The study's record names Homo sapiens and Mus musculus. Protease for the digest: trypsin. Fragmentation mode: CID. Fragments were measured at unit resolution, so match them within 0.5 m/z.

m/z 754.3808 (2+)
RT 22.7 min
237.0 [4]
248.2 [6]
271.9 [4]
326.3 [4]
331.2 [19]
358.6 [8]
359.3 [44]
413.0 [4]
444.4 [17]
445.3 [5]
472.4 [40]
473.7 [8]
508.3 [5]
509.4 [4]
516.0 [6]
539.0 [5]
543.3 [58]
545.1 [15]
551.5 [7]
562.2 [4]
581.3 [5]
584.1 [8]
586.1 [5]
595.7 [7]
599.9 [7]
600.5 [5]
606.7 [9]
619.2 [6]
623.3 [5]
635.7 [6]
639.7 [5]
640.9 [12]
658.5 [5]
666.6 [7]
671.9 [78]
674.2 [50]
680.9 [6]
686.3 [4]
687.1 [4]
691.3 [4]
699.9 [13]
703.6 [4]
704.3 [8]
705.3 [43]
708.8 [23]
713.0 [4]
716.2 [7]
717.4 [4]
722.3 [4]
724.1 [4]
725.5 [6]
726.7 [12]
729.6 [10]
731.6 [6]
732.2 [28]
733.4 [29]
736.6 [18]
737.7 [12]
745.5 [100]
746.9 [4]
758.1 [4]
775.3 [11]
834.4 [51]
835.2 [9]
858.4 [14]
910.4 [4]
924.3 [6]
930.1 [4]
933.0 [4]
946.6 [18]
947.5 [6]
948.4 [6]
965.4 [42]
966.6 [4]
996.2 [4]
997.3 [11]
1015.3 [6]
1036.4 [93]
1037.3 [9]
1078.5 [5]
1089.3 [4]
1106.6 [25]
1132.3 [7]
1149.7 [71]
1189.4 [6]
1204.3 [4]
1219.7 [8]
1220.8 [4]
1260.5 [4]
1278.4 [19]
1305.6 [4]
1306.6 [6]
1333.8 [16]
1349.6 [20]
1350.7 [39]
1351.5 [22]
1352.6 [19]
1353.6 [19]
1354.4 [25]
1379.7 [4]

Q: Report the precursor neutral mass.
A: 1506.747 Da = 2 × (m/z − 1.00728).

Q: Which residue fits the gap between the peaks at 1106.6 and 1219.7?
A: They sit 113.1 apart, and that matches leucine or isoleucine (L/I) (residue mass 113.1).

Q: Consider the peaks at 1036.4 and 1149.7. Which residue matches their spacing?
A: Spacing 113.3 -> leucine or isoleucine (L/I), residue mass 113.1.

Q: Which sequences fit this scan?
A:
#1 [TMT6plex]-EIAMTNGC[Carbamidomethyl]INR, probability 99%

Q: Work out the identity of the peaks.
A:
331.2: a1
359.3: b1
444.4: a2
472.4: b2
543.3: b3
562.2: y4
674.2: b4
733.4: y6
745.5: prec-H2O++
775.3: b5
834.4: y7
835.2: y7 M+1
946.6: b7
965.4: y8
1036.4: y9
1037.3: y9 M+1
1106.6: b8
1149.7: y10
1219.7: b9
1220.8: b9 M+1
1333.8: b10

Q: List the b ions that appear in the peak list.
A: b1, b2, b3, b4, b5, b7, b8, b9 and b10.

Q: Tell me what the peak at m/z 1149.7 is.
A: m/z 1149.7 is due to y10, that is, the last 10 residues (IAMTNGCINR), charge 1+.